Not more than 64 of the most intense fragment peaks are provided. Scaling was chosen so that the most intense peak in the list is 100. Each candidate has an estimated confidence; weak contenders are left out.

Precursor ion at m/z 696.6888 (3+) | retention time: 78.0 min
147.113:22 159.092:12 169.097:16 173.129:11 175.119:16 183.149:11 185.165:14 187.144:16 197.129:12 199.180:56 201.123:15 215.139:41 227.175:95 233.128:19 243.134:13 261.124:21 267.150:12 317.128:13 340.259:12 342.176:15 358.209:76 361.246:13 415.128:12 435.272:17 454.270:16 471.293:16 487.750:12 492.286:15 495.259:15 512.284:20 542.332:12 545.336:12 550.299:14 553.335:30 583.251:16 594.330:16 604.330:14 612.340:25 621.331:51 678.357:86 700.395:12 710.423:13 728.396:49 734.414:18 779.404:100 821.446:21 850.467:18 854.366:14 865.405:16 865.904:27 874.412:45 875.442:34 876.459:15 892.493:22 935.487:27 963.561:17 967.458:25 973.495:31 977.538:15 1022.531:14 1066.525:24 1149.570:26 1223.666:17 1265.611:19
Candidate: C(pyrocam)DGVVKPDIVFFGEALPNK (confidence 70%)
Neutral mass: 2087.045 Da
Explained peaks: 147.11 (y1), 358.21 (y3), 415.13 (b4), 454.27 (y4-NH3), 471.29 (y4), 542.33 (y5), 728.40 (y7), 854.37 (b8), 967.46 (b9), 1022.53 (y9), 1066.53 (b10)

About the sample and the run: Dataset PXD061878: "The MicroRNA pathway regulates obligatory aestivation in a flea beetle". In terms of species, the sample is from Psylliodes chrysocephalus. The sample: material: whole body, adult females (pool of 4). Enzyme used for proteolysis: trypsin. Mass spectrometer: Q Exactive. Fragmentation method: HCD.